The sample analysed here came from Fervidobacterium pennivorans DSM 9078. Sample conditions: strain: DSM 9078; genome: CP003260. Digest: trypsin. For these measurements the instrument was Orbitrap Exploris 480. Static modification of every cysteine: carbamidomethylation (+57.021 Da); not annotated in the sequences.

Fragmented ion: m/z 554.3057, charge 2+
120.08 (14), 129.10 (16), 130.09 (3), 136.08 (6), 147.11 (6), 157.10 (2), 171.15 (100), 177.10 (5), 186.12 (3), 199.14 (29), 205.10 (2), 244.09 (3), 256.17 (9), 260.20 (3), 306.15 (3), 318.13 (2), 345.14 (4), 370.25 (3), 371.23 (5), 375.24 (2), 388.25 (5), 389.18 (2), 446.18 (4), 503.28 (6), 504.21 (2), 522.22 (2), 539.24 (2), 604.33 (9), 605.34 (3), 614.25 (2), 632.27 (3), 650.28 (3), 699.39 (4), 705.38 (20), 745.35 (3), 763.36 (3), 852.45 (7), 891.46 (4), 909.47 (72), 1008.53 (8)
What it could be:
  VVGFTTDQIK, probability 99%
Modified residues: none
Theoretical neutral mass: 1106.5972 Da
Bonds covered: 9 of 9
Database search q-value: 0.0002
Source protein: Periplasmic protein involved in polysaccharide export (Ferpe_0100, H9U9R9)
Taxon: Fervidobacterium pennivorans
Stretches of unproven order: none
Annotation:
- immonium F, 120.08
- y1-H2O, 129.10
- y1-NH3, 130.09
- y1, 147.11
- int(VG), 157.10
- a2, 171.15
- int(GF-CO), 177.10
- b2, 199.14
- int(GF), 205.10
- int(DQ), 244.09
- b3, 256.17
- y2, 260.20
- int(GFT), 306.15
- int(TTD), 318.13
- int(TDQ), 345.14
- y3-H2O, 370.25
- y3-NH3, 371.23
- y3, 388.25
- y4, 503.28
- y5, 604.33
- y6, 705.38
- y7, 852.45
- y8-H2O, 891.46
- y8, 909.47
- y9, 1008.53